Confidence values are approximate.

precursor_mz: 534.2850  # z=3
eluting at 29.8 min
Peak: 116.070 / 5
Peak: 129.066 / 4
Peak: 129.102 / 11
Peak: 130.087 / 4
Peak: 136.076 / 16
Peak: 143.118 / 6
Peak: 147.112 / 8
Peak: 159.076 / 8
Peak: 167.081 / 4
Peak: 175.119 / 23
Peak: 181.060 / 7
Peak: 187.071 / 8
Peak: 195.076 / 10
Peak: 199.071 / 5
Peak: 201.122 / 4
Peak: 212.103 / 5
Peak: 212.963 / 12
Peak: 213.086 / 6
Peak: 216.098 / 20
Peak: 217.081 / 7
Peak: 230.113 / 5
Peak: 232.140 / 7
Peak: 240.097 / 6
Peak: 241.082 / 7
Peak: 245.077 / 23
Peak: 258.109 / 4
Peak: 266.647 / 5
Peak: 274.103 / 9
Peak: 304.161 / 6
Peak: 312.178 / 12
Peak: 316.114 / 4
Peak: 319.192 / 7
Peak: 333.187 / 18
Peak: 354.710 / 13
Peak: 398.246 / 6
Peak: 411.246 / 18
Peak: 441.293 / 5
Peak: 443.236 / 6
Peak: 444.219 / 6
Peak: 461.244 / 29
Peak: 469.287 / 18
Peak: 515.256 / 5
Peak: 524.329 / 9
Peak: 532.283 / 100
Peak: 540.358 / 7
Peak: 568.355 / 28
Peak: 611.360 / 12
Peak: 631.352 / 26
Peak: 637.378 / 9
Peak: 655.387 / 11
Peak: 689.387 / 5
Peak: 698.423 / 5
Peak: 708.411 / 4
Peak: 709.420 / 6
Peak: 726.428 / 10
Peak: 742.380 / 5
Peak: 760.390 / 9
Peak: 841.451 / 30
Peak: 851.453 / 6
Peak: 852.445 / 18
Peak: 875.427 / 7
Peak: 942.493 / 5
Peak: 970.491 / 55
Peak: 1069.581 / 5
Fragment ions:
mz,ion
532.283,y5
970.491,b9
841.451,b8
461.244,y4
568.355,b5
631.352,y6
175.119,y1
245.077,int DE
469.287,b4
333.187,y3
354.710,b7-H2O 2+
655.387,b6
726.428,b7
274.103,int SAD
637.378,b6-H2O
760.390,y7
187.071,int AD
159.076,int SA
217.081,int DE-CO
540.358,a5
319.192,b6-H2O 2+
232.140,y2
875.427,y8
444.219,y4-NH3
443.236,y4-H2O
398.246,b3
212.103,int QT-H2O
742.380,y7-H2O
515.256,y5-NH3
441.293,a4
942.493,a9
230.113,int QT
266.647,y5 2+
708.411,b7-H2O
316.114,int ADE
Matches:
  RLQAVSADEVAQTGR | 0.99
Modifications: none
Elemental formula: C65H113N23O24
Mass error: +0.2 ppm
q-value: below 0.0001
Source protein: Threonine aldolase 1 (THA1, F1MVX8)
Taxon: Bos taurus
Order not shown by the fragments: R1-Q3

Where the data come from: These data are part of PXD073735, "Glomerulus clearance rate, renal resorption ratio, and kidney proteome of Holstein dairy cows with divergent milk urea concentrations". Species: Bos taurus. Experimental condition: strain: German Holstein; material: kidney cortex and medulla; medium: total mixed ration, 15% crude protein. The digesting enzyme was trypsin. What were the spectra measured on? Q Exactive HF.